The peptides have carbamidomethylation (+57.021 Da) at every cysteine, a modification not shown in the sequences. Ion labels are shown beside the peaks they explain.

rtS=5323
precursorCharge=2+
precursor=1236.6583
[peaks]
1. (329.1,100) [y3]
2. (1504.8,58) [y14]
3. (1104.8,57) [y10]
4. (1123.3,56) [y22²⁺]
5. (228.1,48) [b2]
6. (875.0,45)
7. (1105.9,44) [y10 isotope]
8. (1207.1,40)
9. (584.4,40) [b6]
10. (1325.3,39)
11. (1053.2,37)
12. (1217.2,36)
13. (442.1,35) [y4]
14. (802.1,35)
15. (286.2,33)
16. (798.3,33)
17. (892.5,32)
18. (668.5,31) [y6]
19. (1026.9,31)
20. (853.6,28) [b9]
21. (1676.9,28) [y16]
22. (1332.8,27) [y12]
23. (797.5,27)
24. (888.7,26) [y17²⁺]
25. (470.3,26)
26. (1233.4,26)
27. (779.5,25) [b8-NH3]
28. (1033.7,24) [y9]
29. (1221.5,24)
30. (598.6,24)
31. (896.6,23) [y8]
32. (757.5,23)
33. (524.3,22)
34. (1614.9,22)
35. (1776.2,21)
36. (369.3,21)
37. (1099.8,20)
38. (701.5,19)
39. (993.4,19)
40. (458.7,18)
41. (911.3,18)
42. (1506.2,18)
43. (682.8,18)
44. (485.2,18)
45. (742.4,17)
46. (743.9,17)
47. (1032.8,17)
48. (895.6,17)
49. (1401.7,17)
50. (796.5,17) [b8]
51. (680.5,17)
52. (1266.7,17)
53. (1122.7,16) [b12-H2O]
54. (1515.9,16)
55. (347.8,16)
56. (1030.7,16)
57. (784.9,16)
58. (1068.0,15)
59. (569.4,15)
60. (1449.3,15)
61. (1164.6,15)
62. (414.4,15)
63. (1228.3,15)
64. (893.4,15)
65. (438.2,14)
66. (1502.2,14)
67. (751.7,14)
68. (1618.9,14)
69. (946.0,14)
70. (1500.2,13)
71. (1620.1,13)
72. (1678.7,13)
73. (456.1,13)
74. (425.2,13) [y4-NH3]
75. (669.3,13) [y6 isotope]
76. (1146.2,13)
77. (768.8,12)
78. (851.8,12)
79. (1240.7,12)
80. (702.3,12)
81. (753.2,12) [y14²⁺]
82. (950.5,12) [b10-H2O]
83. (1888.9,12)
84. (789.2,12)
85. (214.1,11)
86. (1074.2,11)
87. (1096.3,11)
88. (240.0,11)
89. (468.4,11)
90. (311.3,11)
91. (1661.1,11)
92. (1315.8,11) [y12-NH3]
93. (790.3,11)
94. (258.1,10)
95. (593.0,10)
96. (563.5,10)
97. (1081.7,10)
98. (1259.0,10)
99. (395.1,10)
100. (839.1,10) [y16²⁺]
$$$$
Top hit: VQVGEALVGDGN[Deamidated]EVAHIDLIIGPR (0.98)
Modifications: deamidation on N12 | Chemical formula: C108H178N30O36 | Precursor error: +0.0 ppm | Bond coverage: 13 of 23 | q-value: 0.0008 | Protein: 5,6,7,8-tetrahydromethanopterin hydro-lyase (Mchl_2169, B7KXE2) | Taxon: Methylorubrum extorquens | Precursor neutral mass: 2471.302 Da

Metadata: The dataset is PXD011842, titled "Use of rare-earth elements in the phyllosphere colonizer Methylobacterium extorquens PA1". Sample source (organism): Methylorubrum extorquens PA1. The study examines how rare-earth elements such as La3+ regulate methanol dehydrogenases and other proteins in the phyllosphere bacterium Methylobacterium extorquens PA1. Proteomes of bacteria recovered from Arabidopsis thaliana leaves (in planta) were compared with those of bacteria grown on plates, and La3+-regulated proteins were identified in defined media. Sample conditions: strain: PA1; material: bacterial cells. Peptides were generated by digestion with trypsin. Acquisition: HCD on Orbitrap Fusion. Low-resolution MS/MS; allow 0.5 m/z on fragment masses.